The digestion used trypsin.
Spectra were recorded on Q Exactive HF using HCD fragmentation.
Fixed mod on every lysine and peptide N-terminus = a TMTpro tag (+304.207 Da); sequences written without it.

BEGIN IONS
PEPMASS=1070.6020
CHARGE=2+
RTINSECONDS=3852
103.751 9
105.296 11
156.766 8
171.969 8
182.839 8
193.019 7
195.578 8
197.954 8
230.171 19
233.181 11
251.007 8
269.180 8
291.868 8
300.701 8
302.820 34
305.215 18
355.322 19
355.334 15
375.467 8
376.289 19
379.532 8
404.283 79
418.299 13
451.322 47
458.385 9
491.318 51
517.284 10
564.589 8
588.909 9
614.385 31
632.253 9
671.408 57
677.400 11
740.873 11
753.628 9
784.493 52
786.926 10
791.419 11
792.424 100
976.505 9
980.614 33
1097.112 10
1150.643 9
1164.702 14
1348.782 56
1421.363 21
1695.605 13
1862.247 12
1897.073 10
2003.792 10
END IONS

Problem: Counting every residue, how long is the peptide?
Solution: Number of residues: 14.

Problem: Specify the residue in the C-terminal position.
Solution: The residue is lysine (K).

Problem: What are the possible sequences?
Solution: VSWDPSPSPVLGYK
Match confidence: very strong
Lower-ranked matches: none

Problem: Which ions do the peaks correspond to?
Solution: 305.215 = whole tag, 376.289 = a1, 404.283 = b1, 451.322 = y1, 491.318 = b2, 614.385 = y2, 671.408 = y3, 677.400 = b3, 784.493 = y4, 792.424 = b4, 976.505 = b6, 980.614 = y6, 1164.702 = y8, 1348.782 = y10